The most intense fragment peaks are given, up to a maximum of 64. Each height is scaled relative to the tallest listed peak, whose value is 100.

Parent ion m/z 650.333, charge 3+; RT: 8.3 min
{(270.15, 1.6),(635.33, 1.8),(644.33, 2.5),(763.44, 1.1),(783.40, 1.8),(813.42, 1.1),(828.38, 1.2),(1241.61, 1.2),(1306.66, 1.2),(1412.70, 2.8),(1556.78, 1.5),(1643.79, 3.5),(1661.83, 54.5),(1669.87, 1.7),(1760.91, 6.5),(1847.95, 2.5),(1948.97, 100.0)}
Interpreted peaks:
| m/z | ion |
|---|---|
| 270.15 | b3-H2O |
| 635.33 | y6 |
| 644.33 | p-H2O+++ |
| 763.44 | y7 |
| 1643.79 | y15-H2O |
| 1661.83 | y15 |
| 1760.91 | y16 |
| 1847.95 | y17 |
| 1948.97 | p |
Candidates: {"TSVPEERQSTAKKEKGSS": "highly likely, 90%"}
Modified residues: none
Molecular formula: C79H137N25O32
Monoisotopic mass: 1947.9861 Da
Intensity explained: 93%
Cleavages seen: 5 of 17
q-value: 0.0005

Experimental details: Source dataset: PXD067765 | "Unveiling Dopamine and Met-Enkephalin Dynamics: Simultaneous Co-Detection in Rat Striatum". Taxonomy: Rattus norvegicus. Recorded for this sample: material: striatal slice releasate; extract: C18 microbead capture. Enzyme: none (no digestion step). Acquisition instrument: timsTOF Pro 2.